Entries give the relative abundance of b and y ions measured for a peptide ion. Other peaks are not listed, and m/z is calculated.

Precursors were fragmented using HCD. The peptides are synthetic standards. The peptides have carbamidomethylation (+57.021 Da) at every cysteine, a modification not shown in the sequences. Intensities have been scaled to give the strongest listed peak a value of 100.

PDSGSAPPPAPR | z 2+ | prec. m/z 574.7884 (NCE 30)
mz=213.087, int=22.0, label=b(2)
mz=272.172, int=3.0, label=y(2)
mz=300.119, int=10.0, label=b(3)
mz=317.687, int=7.0, label=y(6)++
mz=343.209, int=1.0, label=y(3)
mz=357.140, int=4.0, label=b(4)
mz=440.262, int=5.0, label=y(4)
mz=444.173, int=5.0, label=b(5)
mz=515.210, int=11.0, label=b(6)
mz=537.314, int=14.0, label=y(5)
mz=612.262, int=2.0, label=b(7)
mz=634.367, int=100.0, label=y(6)
mz=705.404, int=16.0, label=y(7)
mz=792.436, int=9.0, label=y(8)
mz=849.458, int=10.0, label=y(9)
mz=877.405, int=1.0, label=b(10)
mz=936.490, int=23.0, label=y(10)
mz=1051.517, int=15.0, label=y(11)

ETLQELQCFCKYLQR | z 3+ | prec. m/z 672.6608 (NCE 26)
mz=175.119, int=5.0, label=y(1)
mz=231.098, int=8.3, label=b(2)
mz=303.178, int=1.7, label=y(2)
mz=416.262, int=1.7, label=y(3)
mz=434.229, int=1.7, label=y(6)++
mz=507.763, int=5.0, label=y(7)++
mz=579.325, int=6.7, label=y(4)
mz=587.778, int=25.0, label=y(8)++
mz=651.808, int=33.3, label=y(9)++
mz=708.350, int=66.7, label=y(10)++
mz=772.871, int=100.0, label=y(11)++
mz=836.900, int=61.7, label=y(12)++
mz=867.451, int=5.0, label=y(6)
mz=893.442, int=38.3, label=y(13)++
mz=943.966, int=1.7, label=y(14)++
mz=1174.550, int=3.3, label=y(8)

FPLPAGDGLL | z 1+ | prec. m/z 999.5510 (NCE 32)
mz=245.128, int=25.0, label=b(2)
mz=245.186, int=1.0, label=y(2)
mz=302.207, int=1.0, label=y(3)
mz=358.213, int=11.0, label=b(3)
mz=455.265, int=6.0, label=b(4)
mz=474.256, int=5.0, label=y(5)
mz=526.302, int=7.0, label=b(5)
mz=583.324, int=3.0, label=b(6)
mz=642.346, int=100.0, label=y(7)
mz=698.351, int=9.0, label=b(7)
mz=755.430, int=6.0, label=y(8)
mz=852.483, int=6.0, label=y(9)
mz=868.456, int=6.0, label=b(9)

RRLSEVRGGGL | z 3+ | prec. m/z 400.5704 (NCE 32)
mz=132.102, int=82.6, label=y(1)
mz=157.108, int=43.5, label=b(2)++
mz=189.123, int=56.5, label=y(2)
mz=213.650, int=8.7, label=b(3)++
mz=257.166, int=8.7, label=b(4)++
mz=321.688, int=60.9, label=b(5)++
mz=371.222, int=21.7, label=b(6)++
mz=459.267, int=39.1, label=y(5)
mz=506.294, int=13.0, label=b(9)++
mz=522.301, int=13.0, label=y(10)++
mz=558.336, int=100.0, label=y(6)
mz=687.378, int=34.8, label=y(7)
mz=741.437, int=4.3, label=b(6)
mz=774.410, int=43.5, label=y(8)
mz=887.495, int=21.7, label=y(9)

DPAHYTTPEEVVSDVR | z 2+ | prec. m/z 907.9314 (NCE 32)
mz=175.119, int=14.0, label=y(1)
mz=213.087, int=5.0, label=b(2)
mz=274.187, int=100.0, label=y(2)
mz=284.124, int=4.0, label=b(3)
mz=389.214, int=2.0, label=y(3)
mz=421.183, int=42.0, label=b(4)
mz=476.246, int=5.0, label=y(4)
mz=575.315, int=5.0, label=y(5)
mz=584.246, int=21.0, label=b(5)
mz=674.383, int=8.0, label=y(6)
mz=685.294, int=7.0, label=b(6)
mz=766.373, int=26.0, label=y(13)++
mz=786.342, int=5.0, label=b(7)
mz=801.892, int=3.0, label=y(14)++
mz=803.426, int=7.0, label=y(7)
mz=850.418, int=24.0, label=y(15)++
mz=932.468, int=4.0, label=y(8)
mz=1029.521, int=71.0, label=y(9)
mz=1130.569, int=27.0, label=y(10)
mz=1141.480, int=1.0, label=b(10)
mz=1231.616, int=71.0, label=y(11)
mz=1240.548, int=3.0, label=b(11)
mz=1339.616, int=2.0, label=b(12)
mz=1394.680, int=57.0, label=y(12)
mz=1426.649, int=2.0, label=b(13)
mz=1531.739, int=6.0, label=y(13)
mz=1541.675, int=2.0, label=b(14)
mz=1602.776, int=2.0, label=y(14)

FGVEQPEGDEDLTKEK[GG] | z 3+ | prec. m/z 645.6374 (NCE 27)
mz=205.097, int=26.0, label=b(2)
mz=261.156, int=18.0, label=y(1)
mz=304.166, int=22.0, label=b(3)
mz=310.174, int=2.0, label=y(4)++
mz=366.716, int=6.0, label=y(5)++
mz=390.198, int=12.0, label=y(2)
mz=424.230, int=2.0, label=y(6)++
mz=433.208, int=26.0, label=b(4)
mz=488.751, int=2.0, label=y(7)++
mz=518.293, int=26.0, label=y(3)
mz=546.264, int=3.0, label=y(8)++
mz=561.267, int=51.0, label=b(5)
mz=574.775, int=3.0, label=y(9)++
mz=619.341, int=75.0, label=y(4)
mz=658.320, int=5.0, label=b(6)
mz=687.823, int=100.0, label=y(11)++
mz=732.425, int=22.0, label=y(5)
mz=751.852, int=4.0, label=y(12)++
mz=787.362, int=7.0, label=b(7)
mz=816.373, int=4.0, label=y(13)++
mz=837.878, int=6.0, label=b(15)++
mz=844.384, int=3.0, label=b(8)
mz=847.452, int=24.0, label=y(6)
mz=865.908, int=4.0, label=y(14)++
mz=894.418, int=5.0, label=y(15)++
mz=959.411, int=8.0, label=b(9)
mz=976.495, int=7.0, label=y(7)
mz=1088.453, int=2.0, label=b(10)
mz=1091.521, int=4.0, label=y(8)
mz=1148.543, int=11.0, label=y(9)
mz=1203.480, int=16.0, label=b(11)
mz=1277.586, int=2.0, label=y(10)
mz=1316.564, int=1.0, label=b(12)
mz=1374.638, int=7.0, label=y(11)

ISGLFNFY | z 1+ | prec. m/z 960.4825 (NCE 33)
mz=182.081, int=4.0, label=y(1)
mz=201.123, int=10.0, label=b(2)
mz=258.145, int=100.0, label=b(3)
mz=329.150, int=43.0, label=y(2)
mz=371.229, int=27.0, label=b(4)
mz=443.193, int=6.0, label=y(3)
mz=518.297, int=13.0, label=b(5)
mz=632.340, int=15.0, label=b(6)
mz=779.409, int=19.0, label=b(7)

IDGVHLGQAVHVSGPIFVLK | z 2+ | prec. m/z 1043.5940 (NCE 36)
mz=147.113, int=53.0, label=y(1)
mz=229.118, int=24.0, label=b(2)
mz=260.197, int=48.0, label=y(2)
mz=286.140, int=32.0, label=b(3)
mz=359.265, int=15.0, label=y(3)
mz=506.334, int=23.0, label=y(4)
mz=522.267, int=100.0, label=b(5)
mz=564.301, int=73.0, label=b(11)++
mz=635.351, int=50.0, label=b(6)
mz=657.352, int=18.0, label=b(13)++
mz=685.862, int=25.0, label=b(14)++
mz=692.373, int=16.0, label=b(7)
mz=734.389, int=26.0, label=b(15)++
mz=773.492, int=25.0, label=y(7)
mz=790.931, int=38.0, label=b(16)++
mz=820.431, int=29.0, label=b(8)
mz=860.524, int=39.0, label=y(8)
mz=864.465, int=24.0, label=b(17)++
mz=891.468, int=36.0, label=b(9)
mz=990.537, int=70.0, label=b(10)
mz=1096.651, int=20.0, label=y(10)
mz=1127.596, int=29.0, label=b(11)
mz=1195.720, int=26.0, label=y(11)
mz=1226.664, int=30.0, label=b(12)
mz=1313.696, int=14.0, label=b(13)
mz=1451.837, int=15.0, label=y(14)

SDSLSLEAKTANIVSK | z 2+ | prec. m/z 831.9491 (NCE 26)
mz=234.145, int=100.0, label=y(2)
mz=290.098, int=50.0, label=b(3)
mz=333.213, int=50.0, label=y(3)
mz=630.862, int=50.0, label=y(12)++
mz=631.377, int=25.0, label=y(6)
mz=730.920, int=100.0, label=y(14)++
mz=732.425, int=50.0, label=y(7)
mz=860.520, int=50.0, label=y(8)
mz=931.557, int=75.0, label=y(9)
mz=1060.600, int=75.0, label=y(10)
mz=1260.716, int=25.0, label=y(12)

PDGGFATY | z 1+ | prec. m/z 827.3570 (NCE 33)
mz=182.081, int=9.0, label=y(1)
mz=213.087, int=50.0, label=b(2)
mz=270.108, int=52.0, label=b(3)
mz=283.129, int=29.0, label=y(2)
mz=327.130, int=100.0, label=b(4)
mz=354.166, int=8.0, label=y(3)
mz=474.198, int=85.0, label=b(5)
mz=545.235, int=67.0, label=b(6)
mz=615.277, int=4.0, label=y(6)
mz=646.283, int=20.0, label=b(7)

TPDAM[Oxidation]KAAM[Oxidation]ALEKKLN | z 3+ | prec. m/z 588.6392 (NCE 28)
mz=133.061, int=70.6, label=y(1)
mz=199.108, int=41.2, label=b(2)
mz=246.145, int=17.7, label=y(2)
mz=314.135, int=23.5, label=b(3)
mz=372.734, int=5.9, label=y(6)++
mz=374.240, int=11.8, label=y(3)
mz=385.172, int=11.8, label=b(4)
mz=408.253, int=11.8, label=y(7)++
mz=475.210, int=11.8, label=b(9)++
mz=481.771, int=11.8, label=y(8)++
mz=502.335, int=23.5, label=y(4)
mz=510.728, int=23.5, label=b(10)++
mz=517.289, int=11.8, label=y(9)++
mz=552.808, int=11.8, label=y(10)++
mz=616.855, int=17.7, label=y(11)++
mz=631.377, int=35.3, label=y(5)
mz=631.791, int=11.8, label=b(12)++
mz=690.373, int=35.3, label=y(12)++
mz=725.891, int=52.9, label=y(13)++
mz=744.461, int=17.7, label=y(6)
mz=759.886, int=23.5, label=b(14)++
mz=783.405, int=100.0, label=y(14)++
mz=815.499, int=23.5, label=y(7)
mz=816.428, int=35.3, label=b(15)++
mz=831.931, int=29.4, label=y(15)++